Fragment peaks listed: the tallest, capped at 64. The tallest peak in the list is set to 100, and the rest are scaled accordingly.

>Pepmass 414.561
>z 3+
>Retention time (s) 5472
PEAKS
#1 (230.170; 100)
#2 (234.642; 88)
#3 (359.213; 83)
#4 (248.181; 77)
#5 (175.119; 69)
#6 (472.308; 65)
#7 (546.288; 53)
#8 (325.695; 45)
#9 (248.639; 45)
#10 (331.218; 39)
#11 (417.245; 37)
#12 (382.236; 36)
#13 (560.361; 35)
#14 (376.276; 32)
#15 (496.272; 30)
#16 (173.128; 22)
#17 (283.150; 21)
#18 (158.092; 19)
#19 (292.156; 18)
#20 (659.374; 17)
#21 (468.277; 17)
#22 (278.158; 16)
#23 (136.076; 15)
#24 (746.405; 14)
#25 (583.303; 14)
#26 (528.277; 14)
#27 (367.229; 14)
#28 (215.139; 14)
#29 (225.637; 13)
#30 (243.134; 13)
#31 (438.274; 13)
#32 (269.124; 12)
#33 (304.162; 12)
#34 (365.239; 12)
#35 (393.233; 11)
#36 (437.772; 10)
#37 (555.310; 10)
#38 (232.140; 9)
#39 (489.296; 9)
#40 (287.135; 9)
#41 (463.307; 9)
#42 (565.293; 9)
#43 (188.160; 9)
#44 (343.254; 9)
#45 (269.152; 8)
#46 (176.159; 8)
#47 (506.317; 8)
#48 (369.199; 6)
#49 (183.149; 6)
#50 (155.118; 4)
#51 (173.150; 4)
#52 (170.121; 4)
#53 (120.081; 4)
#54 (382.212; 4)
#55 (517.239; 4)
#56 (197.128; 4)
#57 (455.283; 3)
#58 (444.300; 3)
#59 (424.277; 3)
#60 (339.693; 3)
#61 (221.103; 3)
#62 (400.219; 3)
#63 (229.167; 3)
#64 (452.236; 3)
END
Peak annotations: 175.119 y1, 304.162 y2, 417.245 y3, 546.288 y4, 659.374 y5, 746.405 y6, 359.213 b1, 496.272 b2, 248.639 b2^2, 583.303 b3, 292.156 b3^2, 158.092 y1-NH3, 287.135 y2-NH3, 400.219 y3-NH3, 528.277 y4-H2O, 565.293 b3-H2O, 283.150 b3-H2O^2, 339.693 b4-H2O^2, 331.218 a1, 468.277 a2, 555.310 a3, 215.139 int(LE-CO), 243.134 int(LE), 230.170 whole tag
Candidate peptides:
  [TMT6plex]-EHSLELER: firm
Elemental formula: C50[13C]4H89N14[15N]O18; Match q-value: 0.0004; Protein: BICD family-like cargo adapter 2 (BICDL2, A1A5D9); Order not shown by the fragments: none

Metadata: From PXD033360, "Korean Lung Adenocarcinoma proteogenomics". The sample originates from Homo sapiens. Sample conditions: material: lung tissue; clinical group: never-smoker lung adenocarcinoma without EGFR or ALK alteration; extract: tryptic peptides, high-pH reversed-phase fraction, global proteome; fraction: 8. For digestion, trypsin was used. The mass spectrometer used was Q Exactive, with HCD as the fragmentation method.